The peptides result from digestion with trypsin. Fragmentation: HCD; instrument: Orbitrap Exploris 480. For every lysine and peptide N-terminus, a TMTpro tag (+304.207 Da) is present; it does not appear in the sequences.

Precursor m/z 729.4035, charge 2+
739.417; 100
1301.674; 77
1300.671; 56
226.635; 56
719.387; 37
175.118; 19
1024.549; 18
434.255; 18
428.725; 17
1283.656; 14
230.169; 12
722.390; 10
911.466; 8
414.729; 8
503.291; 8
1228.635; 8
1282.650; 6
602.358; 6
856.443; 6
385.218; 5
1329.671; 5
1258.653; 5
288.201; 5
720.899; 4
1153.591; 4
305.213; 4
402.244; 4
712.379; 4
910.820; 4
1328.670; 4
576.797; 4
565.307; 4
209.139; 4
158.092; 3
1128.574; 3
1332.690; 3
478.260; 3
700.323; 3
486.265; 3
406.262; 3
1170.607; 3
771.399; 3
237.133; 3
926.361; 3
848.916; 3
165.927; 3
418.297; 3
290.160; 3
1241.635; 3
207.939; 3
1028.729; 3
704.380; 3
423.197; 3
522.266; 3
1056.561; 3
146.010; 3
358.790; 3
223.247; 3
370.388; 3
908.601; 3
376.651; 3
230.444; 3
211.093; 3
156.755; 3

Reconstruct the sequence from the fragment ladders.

With m/z 729.4035 and charge 2+, the precursor has a neutral mass of 1456.792 Da.

With water plus a proton (19.018) as the starting point, the y ladder from the C-terminus reads:
y1 175.118: +156.100 = R
y2 288.201: +113.083 = L/I
y3 402.244: +114.043 = N
y4 503.291: +101.047 = T
y5 602.358: +99.067 = V
y6 739.417: +137.059 = H
y8 911.466: +172.049 = perhaps D + G (order unknown)
y9 1024.549: +113.083 = L/I
Last y -> MH+ (whole peptide): 433.25 = E with the terminal +304.21

b-ion ladder, read starting at the N-terminus, from a single proton (1.007):
b1 434.255: +433.248 = E with the terminal +304.21
b? 719.387: +285.132 = perhaps E + R, or V + W (order unknown)
b? 856.443: +137.056 = H
b? 1056.561: +200.118 = perhaps L/I + S, or T + V (order unknown)
b? 1170.607: +114.046 = N
Beyond the last b ion, up to the whole peptide (MH+, less water): 269.18 = perhaps L/I + R (order unknown)

These steps get as far as EL<gap 172.049>HVTNLR, leaving the gaps open. I and L are not distinguished.

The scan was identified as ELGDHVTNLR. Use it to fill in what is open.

172.049 Da is GD, whose residues add up to 172.048.
The peptide's calculated mass is 1456.796 Da.

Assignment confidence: 99%
Labelled peaks: y1-NH3 (158.092) | y1 (175.118) | int HV-CO (209.139) | int HV (237.133) | y2 (288.201) | whole tag (305.213) | y3-NH3 (385.218) | y3 (402.244) | a1 (406.262) | int LGDH (423.197) | b5++ (428.725) | b1 (434.255) | b6++ (478.260) | y4-NH3 (486.265) | y4 (503.291) | b8-H2O++ (576.797) | y5 (602.358) | b4 (719.387) | y6-NH3 (722.390) | y6 (739.417) | b5 (856.443) | y8 (911.466) | y9 (1024.549) | b7 (1056.561) | b8 (1170.607)